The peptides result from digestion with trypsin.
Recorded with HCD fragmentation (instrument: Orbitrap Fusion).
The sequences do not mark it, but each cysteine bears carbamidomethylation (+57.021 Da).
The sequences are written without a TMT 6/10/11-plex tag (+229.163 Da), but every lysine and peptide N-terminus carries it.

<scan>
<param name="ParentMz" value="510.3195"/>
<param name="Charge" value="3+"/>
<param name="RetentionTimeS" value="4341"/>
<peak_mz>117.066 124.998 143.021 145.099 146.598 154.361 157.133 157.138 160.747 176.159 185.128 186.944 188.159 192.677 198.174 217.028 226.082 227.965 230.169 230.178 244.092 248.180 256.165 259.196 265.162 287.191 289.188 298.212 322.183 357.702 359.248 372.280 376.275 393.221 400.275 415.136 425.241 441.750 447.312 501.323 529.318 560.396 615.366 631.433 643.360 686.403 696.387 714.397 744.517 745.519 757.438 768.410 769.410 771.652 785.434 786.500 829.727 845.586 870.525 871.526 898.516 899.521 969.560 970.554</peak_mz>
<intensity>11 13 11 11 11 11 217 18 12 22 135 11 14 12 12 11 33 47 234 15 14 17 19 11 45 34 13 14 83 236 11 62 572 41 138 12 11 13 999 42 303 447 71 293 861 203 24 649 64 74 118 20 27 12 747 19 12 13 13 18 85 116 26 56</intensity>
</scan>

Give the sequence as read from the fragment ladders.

A neutral mass of 1527.937 Da follows from the precursor at m/z 510.3195 with charge 3+.

y series (read from the C-terminus; start 19.018, water plus a proton):
y1 376.275: +357.257 = K(+229.16)
y2 447.312: +71.037 = A
y3 560.396: +113.084 = L/I
y4 631.433: +71.037 = A
y5 744.517: +113.084 = L/I
Mass difference, last y ion to MH+: 784.43 = an unresolved gap

b ladder, read from the N-terminal end, beginning with a proton (1.007):
b1 287.191: +286.184 = G with the terminal +229.16
b2 400.275: +113.084 = L/I
b3 529.318: +129.043 = E
b4 643.360: +114.042 = N
b5 714.397: +71.037 = A
b6 785.434: +71.037 = A
b7 898.516: +113.082 = L/I
b8 969.560: +71.044 = A
From the end of the b ladder to the whole peptide (MH+, less water): 541.37 = an unresolved gap

Matched peptide: GLENAALALAK. Calculated mass: 1527.939 Da. The steps do not tell L from I, so the letters chosen there are not shown by the ladders.

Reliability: confident, 99%
Marked peaks:
y1+ 376.275
y2+ 447.312
y3+ 560.396
y4+ 631.433
y5+ 744.517
b1+ 287.191
b2+ 400.275
b3+ 529.318
b4+ 643.360
b5+ 714.397
b6+ 785.434
b7+ 898.516
b8+ 969.560
y1-NH3+ 359.248
b5-H2O+ 696.387
b6-NH3+ 768.410
a1+ 259.196
a2+ 372.280
a3+ 501.323
a4+ 615.366
a5+ 686.403
a6+ 757.438
a7+ 870.525
AL-CO internal 157.133
AL internal 185.128
EN-H2O internal 226.082
EN internal 244.092
AAL internal 256.165
LAL internal 298.212
tag ion 230.169